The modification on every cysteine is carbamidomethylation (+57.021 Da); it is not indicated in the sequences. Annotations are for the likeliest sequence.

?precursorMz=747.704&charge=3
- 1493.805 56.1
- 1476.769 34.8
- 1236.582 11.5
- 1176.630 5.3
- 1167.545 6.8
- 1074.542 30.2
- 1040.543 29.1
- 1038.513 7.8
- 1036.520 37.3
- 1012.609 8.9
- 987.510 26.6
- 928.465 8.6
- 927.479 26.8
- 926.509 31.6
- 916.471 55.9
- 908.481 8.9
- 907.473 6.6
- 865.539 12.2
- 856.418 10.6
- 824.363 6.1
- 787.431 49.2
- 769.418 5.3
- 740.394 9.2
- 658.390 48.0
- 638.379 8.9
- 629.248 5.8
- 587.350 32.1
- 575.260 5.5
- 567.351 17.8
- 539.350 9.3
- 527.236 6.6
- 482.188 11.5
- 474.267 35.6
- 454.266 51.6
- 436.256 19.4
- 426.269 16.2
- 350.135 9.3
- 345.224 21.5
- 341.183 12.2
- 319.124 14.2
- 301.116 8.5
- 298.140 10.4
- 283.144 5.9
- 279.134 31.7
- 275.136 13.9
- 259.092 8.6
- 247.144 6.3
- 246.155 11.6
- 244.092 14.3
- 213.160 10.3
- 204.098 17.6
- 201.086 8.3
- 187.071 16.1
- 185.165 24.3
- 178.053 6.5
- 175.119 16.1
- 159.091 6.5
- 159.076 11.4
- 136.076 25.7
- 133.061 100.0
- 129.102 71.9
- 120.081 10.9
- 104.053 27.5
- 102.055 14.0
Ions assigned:
mz,ion
175.119,y1
246.155,y2
345.224,y3
587.350,y5
658.390,y6
787.431,y7
916.471,y8
987.510,y9
1074.542,y10
213.160,b2
474.267,b5
907.473,b10
1036.520,b11
769.418,y7-H2O
1236.582,b13-H2O
185.165,a2
298.140,int. PAE
102.055,imm. E
104.053,imm. M
120.081,imm. F
Possible sequences:
1. VLGFGHGAPAEMSAEEALEVAR (confidence 0.99)
PTMs: none
Elemental formula: C97H153N27O32S
Calculated mass: 2240.0896 Da
Intensity explained: 38%
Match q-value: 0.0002
Precursor neutral mass: 2240.090 Da

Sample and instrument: Proteins were cut into peptides with trypsin. The measurements were made on Orbitrap Fusion. Processing: isotope clusters collapsed and converted to charge 1; other peaks left as measured.